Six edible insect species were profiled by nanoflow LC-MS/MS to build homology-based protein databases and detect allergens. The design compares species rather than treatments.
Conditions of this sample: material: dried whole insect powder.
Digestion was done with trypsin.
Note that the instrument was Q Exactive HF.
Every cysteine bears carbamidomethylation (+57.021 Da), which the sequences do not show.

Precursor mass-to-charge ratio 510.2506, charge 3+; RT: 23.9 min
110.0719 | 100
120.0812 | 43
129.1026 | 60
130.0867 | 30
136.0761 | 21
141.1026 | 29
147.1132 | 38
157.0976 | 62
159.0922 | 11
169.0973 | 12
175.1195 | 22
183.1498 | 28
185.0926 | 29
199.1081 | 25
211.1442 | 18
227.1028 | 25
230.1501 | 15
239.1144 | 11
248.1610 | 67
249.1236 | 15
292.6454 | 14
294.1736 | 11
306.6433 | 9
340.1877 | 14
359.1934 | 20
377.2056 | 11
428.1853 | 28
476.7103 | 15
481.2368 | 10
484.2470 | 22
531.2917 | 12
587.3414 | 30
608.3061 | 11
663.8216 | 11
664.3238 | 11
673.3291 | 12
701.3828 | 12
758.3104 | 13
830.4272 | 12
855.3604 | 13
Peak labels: 110.0719 imm. H, 120.0812 imm. F, 129.1026 y1-H2O, 130.0867 y1-NH3, 147.1132 y1, 157.0976 a2, 183.1498 internal PL-CO, 185.0926 b2, 199.1081 internal PE-CO, 211.1442 internal PL, 227.1028 internal PE, 230.1501 y2-H2O, 239.1144 internal TH, 248.1610 y2, 249.1236 internal FT, 294.1736 y5^2+, 340.1877 internal PLE, 359.1934 y3-H2O, 377.2056 y3, 481.2368 y12^3+, 484.2470 y8^2+, 587.3414 y5, 608.3061 y10^2+, 663.8216 y11-H2O^2+, 664.3238 y11-H2O^2+ 13C, 701.3828 y6, 830.4272 y7
Shortlist:
* SPEFTHENPLETK (firm)
Modifications: none; Molecular formula: C67H101N17O24; Theoretical neutral mass: 1527.7205 Da; Precursor mass error: +6.2 ppm; Share of listed intensity explained: 78%; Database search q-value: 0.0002; Measured neutral mass: 1527.730 Da; Stretches of unproven order: F4-T5, P9-L10